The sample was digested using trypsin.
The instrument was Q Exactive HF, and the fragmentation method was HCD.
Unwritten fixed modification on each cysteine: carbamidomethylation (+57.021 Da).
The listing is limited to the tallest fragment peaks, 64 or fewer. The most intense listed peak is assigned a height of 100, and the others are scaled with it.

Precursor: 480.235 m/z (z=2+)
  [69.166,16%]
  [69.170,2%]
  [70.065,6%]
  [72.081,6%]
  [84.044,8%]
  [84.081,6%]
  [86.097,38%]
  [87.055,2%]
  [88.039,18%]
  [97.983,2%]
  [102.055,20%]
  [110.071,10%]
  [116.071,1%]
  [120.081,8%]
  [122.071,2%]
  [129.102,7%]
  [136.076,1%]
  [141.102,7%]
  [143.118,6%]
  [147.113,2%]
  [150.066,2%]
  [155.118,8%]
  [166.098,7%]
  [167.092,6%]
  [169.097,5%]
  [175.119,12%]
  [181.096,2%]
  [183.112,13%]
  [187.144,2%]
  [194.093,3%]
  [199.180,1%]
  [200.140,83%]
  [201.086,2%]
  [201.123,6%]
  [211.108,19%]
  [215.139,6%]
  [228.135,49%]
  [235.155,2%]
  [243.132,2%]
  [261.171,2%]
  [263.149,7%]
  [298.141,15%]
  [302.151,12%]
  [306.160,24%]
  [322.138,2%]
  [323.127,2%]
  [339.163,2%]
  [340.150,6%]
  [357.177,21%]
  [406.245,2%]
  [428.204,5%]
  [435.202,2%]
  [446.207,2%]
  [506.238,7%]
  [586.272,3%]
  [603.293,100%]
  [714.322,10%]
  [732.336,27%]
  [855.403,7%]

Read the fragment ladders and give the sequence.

Precursor record: m/z 480.235 | charge 2+ | neutral mass 958.455 Da.

Start at 19.018 (water plus a proton) and follow the y series from the C-terminus:
y1 175.119: +156.101 = R
y2 306.160: +131.041 = M
y3 435.202: +129.042 = E
y4 506.238: +71.036 = A
y5 603.293: +97.055 = P
y6 732.336: +129.043 = E
Delta mass, final y ion to intact peptide (MH+): 227.13 = a gap that fits A + R, or L/I + N, or Q + V (order open)

b ladder as read from the N-terminus, with a proton (1.007) as the base:
b2 228.135: +227.128 = a gap that fits A + R, or L/I + N, or Q + V (order open)
b3 357.177: +129.042 = E

What the steps support is <gap 227.128>EPAEMR; they leave the rest open.

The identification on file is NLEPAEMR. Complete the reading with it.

227.128: NL, 227.127 by calculation
Peptide mass: 958.454 Da (calculated).

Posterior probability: 99%
Annotation: 175.119 is y1 +R | 306.160 is y2 +M | 435.202 is y3 +E | 506.238 is y4 +A | 603.293 is y5 +P | 302.151 is y5++ | 732.336 is y6 +E | 228.135 is b2 +NL | 357.177 is b3 +E | 714.322 is y6-H2O | 211.108 is b2-NH3 | 339.163 is b3-H2O | 340.150 is b3-NH3 | 87.055 is a1 | 200.140 is a2 | 141.102 is internal PA-CO | 169.097 is internal PA | 201.086 is internal AE | 215.139 is internal LE-CO | 243.132 is internal LE | 298.141 is internal EPA | 70.065 is P immonium | 84.044 is E-H2O immonium | 86.097 is L/I immonium | 102.055 is E immonium